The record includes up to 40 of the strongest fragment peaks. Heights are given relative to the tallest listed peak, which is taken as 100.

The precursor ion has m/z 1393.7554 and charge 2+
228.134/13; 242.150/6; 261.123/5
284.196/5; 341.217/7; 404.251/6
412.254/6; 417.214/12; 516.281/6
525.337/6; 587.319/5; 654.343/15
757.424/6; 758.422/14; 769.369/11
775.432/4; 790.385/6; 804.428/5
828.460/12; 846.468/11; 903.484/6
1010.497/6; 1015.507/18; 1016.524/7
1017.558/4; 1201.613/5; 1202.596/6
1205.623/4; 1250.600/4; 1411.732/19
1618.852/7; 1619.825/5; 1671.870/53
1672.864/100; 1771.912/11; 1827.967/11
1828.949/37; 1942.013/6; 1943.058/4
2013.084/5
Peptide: ALVQLSYAIGVPYPLSVFVDSYGTVK - 0.99
Modified residues: none
Chemical formula: C133H204N28O37
Mass error: +0.7 ppm
Intensity explained: 69%
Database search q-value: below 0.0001
Taxon: Phaeodactylum tricornutum
Neutral mass: 2785.496 Da
Order not fixed by the main ion series: A1-V3, S6-Y7, G10-V11, P12-Y13, P14-L15, S16-V17, F18-V19, S21-Y22, G23-K26
Identified fragments: 1672.86 -> y15 M+1, 1671.87 -> y15, 1411.73 -> y13, 1015.51 -> y9, 654.34 -> y6, 228.13 -> internal-VQ, 828.46 -> b8-H2O, 417.21 -> internal-GVPY, 846.47 -> b8, 769.37 -> y7, 1827.97 -> y17, 341.22 -> internal-LVQ, 757.42 -> b7-H2O, 404.25 -> y4, 242.15 -> internal-QL, 525.34 -> b5, 412.25 -> b4, 1201.61 -> y11, 284.20 -> b3, 261.12 -> internal-PY, 775.43 -> b7

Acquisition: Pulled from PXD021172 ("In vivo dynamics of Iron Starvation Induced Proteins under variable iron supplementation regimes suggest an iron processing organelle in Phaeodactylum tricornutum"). Origin (species): Phaeodactylum tricornutum. Sample details: material: cells. The digest was prepared with trypsin. Mass spectrometer: Q Exactive Plus.